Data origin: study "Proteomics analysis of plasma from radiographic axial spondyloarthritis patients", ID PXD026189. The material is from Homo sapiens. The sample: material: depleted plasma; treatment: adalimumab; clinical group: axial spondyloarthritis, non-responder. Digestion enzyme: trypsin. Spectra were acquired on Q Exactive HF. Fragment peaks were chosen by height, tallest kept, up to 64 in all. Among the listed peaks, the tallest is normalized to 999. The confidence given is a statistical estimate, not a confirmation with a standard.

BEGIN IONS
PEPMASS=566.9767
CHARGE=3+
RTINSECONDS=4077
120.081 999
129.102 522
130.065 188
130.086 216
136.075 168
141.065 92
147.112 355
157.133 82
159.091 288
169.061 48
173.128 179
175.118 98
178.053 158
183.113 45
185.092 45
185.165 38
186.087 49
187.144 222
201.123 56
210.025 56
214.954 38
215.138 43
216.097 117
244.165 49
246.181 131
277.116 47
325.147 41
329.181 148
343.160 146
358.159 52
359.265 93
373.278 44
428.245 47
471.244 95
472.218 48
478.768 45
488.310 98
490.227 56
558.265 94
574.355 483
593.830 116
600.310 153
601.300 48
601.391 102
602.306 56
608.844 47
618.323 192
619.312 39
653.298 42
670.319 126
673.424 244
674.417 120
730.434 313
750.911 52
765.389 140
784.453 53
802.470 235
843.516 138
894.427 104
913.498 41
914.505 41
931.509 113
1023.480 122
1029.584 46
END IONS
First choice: ANNNKQWLEIDLLK
ID confidence: near certain
Modifications: none
Molecular formula: C76H123N21O23
Precursor mass error: -1.1 ppm
Backbone bonds with an ion: 8 of 13
Protein: Coagulation factor V (F5, P12259)
Taxon: Homo sapiens
Measured neutral mass: 1697.908 Da
Stretches of unproven order: A1-N2, N3-Q6
Ion assignments: 129.10 (y1-H2O+); 130.09 (y1-NH3+); 147.11 (y1+); 159.09 (immonium W); 169.06 (b2-NH3+); 186.09 (b2+); 187.14 (y3++); 358.16 (internal EID); 373.28 (y3+); 471.24 (internal LEID); 488.31 (y4+); 601.39 (y5+); 653.30 (b6-NH3+); 670.32 (b6+); 730.43 (y6+); 843.52 (y7+); 1029.58 (y8+)